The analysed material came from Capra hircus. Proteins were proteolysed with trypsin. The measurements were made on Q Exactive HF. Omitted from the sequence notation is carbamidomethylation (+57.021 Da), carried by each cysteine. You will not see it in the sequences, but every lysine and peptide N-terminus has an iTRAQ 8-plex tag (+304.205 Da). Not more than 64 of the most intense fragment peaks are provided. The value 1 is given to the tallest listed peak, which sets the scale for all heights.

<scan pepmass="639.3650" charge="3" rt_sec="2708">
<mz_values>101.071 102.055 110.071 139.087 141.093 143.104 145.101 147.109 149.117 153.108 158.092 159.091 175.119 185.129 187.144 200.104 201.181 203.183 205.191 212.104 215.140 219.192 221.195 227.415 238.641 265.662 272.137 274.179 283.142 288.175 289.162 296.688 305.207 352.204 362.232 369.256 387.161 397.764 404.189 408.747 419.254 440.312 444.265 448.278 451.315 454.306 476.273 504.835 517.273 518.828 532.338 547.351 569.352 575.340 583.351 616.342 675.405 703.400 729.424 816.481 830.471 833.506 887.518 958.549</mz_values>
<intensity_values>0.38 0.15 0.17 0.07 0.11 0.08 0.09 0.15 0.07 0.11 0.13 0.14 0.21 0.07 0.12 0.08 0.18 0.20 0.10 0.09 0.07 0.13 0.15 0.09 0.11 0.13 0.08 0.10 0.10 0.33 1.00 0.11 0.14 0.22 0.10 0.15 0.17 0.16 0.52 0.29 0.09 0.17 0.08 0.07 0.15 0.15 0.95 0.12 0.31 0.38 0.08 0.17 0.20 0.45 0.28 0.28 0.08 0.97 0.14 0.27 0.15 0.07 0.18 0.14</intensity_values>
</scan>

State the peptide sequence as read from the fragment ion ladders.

The precursor sits at m/z 639.3650 with charge 3+, so the neutral mass is 1915.073 Da.

The y ions, taken from the C-terminus, build up from water plus a proton (19.018):
y1 175.119: +156.101 = R
y? 289.162: +114.043 = a gap consistent with N, or G + G
y? 404.189: +115.027 = a gap consistent with D
y? 517.273: +113.084 = L/I
y? 616.342: +99.069 = V
y? 729.424: +113.082 = L/I
y? 830.471: +101.047 = T
The gap from the last y ion to the whole peptide (MH+) is 1085.61, which corresponds to a gap, left open

In the b series, reading runs from the N-terminus and begins at a proton (1.007):
b1 362.232: +361.225 = G with the terminal +304.21
b2 476.273: +114.041 = N
b3 575.340: +99.067 = V
b4 703.400: +128.060 = Q
b5 816.481: +113.081 = L/I
b6 887.518: +71.037 = A
b7 958.549: +71.031 = A

Across the two ladders, b 958.549 to the complement of y 830.471: 128.07 = Q

These steps get as far as GNVQLAAQTLVL(115.027 Da)(114.043 Da)R, leaving the gaps open. Each L may be isoleucine.

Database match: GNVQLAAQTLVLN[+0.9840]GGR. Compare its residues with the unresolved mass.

N[+0.9840] accounts for the 115.027 gap (calc. 115.027).
GG accounts for the 114.043 gap (calc. 114.043).
Total: 1915.079 Da calculated, 1915.073 Da from the precursor.

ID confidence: very high
Peak annotations: 101.071 [imm. Q], 158.092 [y1-NH3], 175.119 [y1], 185.129 [internal LA], 187.144 [internal TL-CO], 200.104 [internal AQ], 215.140 [internal TL], 272.137 [y3-NH3], 289.162 [y3], 362.232 [b1], 387.161 [y4-NH3], 404.189 [y4], 448.278 [a2], 476.273 [b2], 517.273 [y5], 547.351 [a3], 575.340 [b3], 616.342 [y6], 675.405 [a4], 703.400 [b4], 729.424 [y7], 816.481 [b5], 830.471 [y8], 887.518 [b6], 958.549 [b7]